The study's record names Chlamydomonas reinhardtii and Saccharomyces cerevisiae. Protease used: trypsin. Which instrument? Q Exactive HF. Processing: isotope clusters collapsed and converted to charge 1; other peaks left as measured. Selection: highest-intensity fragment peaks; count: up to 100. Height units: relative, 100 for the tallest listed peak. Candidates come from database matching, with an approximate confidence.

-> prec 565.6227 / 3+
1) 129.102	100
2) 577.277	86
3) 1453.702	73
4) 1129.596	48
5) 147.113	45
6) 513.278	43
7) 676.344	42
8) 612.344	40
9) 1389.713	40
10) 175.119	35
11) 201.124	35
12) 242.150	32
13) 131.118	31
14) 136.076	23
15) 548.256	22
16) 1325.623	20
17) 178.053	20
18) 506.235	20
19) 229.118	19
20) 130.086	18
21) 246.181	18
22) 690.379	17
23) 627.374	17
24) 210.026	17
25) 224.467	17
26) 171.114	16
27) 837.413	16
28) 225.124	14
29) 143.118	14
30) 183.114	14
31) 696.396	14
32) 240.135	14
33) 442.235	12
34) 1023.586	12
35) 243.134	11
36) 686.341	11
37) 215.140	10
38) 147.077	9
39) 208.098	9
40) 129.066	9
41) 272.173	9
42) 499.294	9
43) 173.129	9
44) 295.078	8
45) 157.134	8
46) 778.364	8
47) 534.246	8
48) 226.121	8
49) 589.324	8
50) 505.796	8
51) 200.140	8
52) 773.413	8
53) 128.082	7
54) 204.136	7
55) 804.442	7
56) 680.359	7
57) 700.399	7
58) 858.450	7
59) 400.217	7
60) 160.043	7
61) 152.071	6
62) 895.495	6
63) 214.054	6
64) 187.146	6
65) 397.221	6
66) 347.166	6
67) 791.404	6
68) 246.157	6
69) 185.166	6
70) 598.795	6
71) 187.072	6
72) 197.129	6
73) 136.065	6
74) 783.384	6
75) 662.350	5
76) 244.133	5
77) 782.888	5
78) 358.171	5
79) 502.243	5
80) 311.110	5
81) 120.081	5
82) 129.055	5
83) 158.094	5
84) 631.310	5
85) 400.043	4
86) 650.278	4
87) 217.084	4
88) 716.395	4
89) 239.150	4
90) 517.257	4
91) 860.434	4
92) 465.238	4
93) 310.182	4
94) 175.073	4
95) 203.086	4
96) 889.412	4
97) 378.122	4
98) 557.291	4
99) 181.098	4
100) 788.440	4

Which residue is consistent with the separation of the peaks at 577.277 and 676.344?
Gap of 99.067 observed, consistent with residue mass 99.068 for valine (V).

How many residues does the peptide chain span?
14 residues.

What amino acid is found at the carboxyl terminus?
Arginine, written R.

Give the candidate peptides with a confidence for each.
LQKEYNDKVASM[Oxidation]PR
Chance of being right: 99%

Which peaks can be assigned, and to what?
577.28 [y5], 1453.70 [y12], 513.28 [y5-CH4SO], 676.34 [y6], 612.34 [y6-CH4SO], 1389.71 [y12-CH4SO], 175.12 [y1], 242.15 [b2], 136.08 [immonium Y], 1325.62 [y11], 506.24 [y4], 225.12 [b2-NH3], 272.17 [y2], 499.29 [b4], 804.44 [y7], 791.40 [y13(2+)], 598.80 [y10(2+)], 783.38 [y13-NH3(2+)+i], 662.35 [b5], 782.89 [y13-NH3(2+)], 358.17 [internal NDK], 158.09 [y1-NH3], 517.26 [y9(2+)]

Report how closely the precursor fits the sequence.
+0.3 ppm, based on a calculated m/z of 565.6225.

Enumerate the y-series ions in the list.
y1, y2, y4, y5, y6, y7, y9, y10, y11, y12 and y13.

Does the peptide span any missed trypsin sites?
The count is 2, after K3 and K8.